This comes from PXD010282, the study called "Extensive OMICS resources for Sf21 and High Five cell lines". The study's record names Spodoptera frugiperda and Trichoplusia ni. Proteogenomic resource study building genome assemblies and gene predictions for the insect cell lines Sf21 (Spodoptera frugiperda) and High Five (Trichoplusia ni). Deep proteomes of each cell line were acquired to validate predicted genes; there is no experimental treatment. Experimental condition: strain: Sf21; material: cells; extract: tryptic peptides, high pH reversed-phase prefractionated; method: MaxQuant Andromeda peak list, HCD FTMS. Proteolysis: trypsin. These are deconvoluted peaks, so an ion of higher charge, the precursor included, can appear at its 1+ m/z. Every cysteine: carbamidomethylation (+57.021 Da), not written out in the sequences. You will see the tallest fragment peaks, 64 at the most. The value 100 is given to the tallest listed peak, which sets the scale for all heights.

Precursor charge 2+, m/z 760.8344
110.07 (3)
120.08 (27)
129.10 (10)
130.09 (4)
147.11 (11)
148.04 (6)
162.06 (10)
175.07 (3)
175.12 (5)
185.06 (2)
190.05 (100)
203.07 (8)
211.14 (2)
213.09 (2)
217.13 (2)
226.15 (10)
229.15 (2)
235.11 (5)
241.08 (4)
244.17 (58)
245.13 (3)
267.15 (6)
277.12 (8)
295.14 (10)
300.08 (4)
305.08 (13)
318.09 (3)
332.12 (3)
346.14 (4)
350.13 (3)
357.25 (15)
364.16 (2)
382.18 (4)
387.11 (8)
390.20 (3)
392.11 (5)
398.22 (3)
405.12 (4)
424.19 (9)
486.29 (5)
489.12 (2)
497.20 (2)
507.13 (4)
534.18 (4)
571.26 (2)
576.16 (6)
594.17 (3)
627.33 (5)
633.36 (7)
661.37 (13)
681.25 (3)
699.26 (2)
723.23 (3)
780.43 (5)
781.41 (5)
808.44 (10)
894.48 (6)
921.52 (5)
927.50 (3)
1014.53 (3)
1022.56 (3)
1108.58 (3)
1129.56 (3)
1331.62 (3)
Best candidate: [Acetyl]-M[Oxidation]DSDSFFFELPK (firm)
Modified residues: acetylation on the N-terminus and oxidation on M1 | Molecular formula: C70H97N13O23S | Calculated monoisotopic mass: 1519.6541 Da | Precursor mass error: +0.1 ppm | Bonds covered: 11 of 11 | Protein match: Adenosine deaminase-like protein (LOC118263686, A0A9R0EG31) | Residues: 1-12 | Organism: Spodoptera frugiperda | Measured neutral mass: 1519.654 Da
Interpreted peaks:
147.11,y1
244.17,y2
357.25,y3
486.29,y4
633.36,y5
780.43,y6
927.50,y7
1014.53,y8
1129.56,y9
1331.62,y11
190.05,b1
305.08,b2
392.11,b3
507.13,b4
594.17,b5
129.10,y1-H2O
130.09,y1-NH3
226.15,y2-H2O
241.08,b2-CH4SO
576.16,b5-H2O
723.23,b6-H2O
162.06,a1
175.07,int(DS-CO)
185.06,int(DS-H2O)
203.07,int(DS)
211.14,int(LP)
235.11,int(SF)
267.15,int(FF-CO)
277.12,int(FE)
295.14,int(FF)
300.08,int(DSD-H2O)
318.09,int(DSD)
332.12,int(DSF-H2O)
350.13,int(DSF)
382.18,int(SFF)
390.20,int(FEL)
405.12,int(DSDS)
424.19,int(FFE)
497.20,int(DSFF)
571.26,int(FFFE)
120.08,immonium F